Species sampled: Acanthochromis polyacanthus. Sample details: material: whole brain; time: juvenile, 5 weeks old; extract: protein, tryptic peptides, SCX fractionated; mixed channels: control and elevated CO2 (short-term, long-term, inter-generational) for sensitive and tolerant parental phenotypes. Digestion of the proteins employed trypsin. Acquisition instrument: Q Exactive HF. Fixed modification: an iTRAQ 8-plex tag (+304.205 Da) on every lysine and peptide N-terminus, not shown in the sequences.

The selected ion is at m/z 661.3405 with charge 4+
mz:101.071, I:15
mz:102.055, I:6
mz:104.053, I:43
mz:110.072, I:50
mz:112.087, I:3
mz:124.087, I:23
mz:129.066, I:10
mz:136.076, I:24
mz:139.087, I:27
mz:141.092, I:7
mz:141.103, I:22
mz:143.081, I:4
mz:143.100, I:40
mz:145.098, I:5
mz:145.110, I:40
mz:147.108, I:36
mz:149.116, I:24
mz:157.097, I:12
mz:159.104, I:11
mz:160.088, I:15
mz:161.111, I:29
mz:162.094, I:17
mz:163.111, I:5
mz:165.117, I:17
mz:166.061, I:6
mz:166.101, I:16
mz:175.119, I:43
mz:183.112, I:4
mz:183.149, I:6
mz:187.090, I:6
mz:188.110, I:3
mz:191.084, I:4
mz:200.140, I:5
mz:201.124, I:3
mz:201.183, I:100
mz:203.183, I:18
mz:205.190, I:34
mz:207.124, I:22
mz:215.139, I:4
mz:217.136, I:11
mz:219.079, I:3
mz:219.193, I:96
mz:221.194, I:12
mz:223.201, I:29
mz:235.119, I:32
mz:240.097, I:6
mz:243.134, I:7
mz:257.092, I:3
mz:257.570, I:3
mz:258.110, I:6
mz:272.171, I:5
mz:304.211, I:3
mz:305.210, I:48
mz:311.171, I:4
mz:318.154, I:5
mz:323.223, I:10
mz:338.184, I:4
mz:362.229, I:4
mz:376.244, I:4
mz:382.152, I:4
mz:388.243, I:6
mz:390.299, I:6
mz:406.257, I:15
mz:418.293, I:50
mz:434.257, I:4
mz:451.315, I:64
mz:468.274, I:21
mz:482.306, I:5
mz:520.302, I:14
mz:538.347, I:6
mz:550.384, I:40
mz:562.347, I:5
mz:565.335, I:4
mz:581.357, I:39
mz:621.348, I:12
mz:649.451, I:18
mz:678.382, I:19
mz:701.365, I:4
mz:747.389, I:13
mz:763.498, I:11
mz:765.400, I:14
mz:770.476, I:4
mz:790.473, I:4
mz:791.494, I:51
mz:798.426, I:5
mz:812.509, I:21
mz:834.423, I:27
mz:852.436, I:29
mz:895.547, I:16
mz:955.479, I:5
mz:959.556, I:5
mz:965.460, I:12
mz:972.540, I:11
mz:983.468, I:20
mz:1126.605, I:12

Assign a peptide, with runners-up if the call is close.
TNTGSSMLEQVAM[Oxidation]SDKYR
Probability correct: 0.98

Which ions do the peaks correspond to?
101.071 imm(Q) | 102.055 imm(E) | 104.053 imm(M) | 112.087 imm(R-NH3) | 136.076 imm(Y) | 175.119 y1+ | 305.210 tag ion | 338.184 y2+ | 406.257 b1+ | 434.257 y4-H2O++ | 520.302 b2+ | 621.348 b3+ | 678.382 b4+ | 747.389 b5-H2O+ | 765.400 b5+ | 770.476 y3+ | 834.423 b6-H2O+ | 852.436 b6+ | 955.479 a7+ | 965.460 b7-H2O+ | 972.540 y5+ | 983.468 b7+

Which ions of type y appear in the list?
y1, y2, y3 and y5.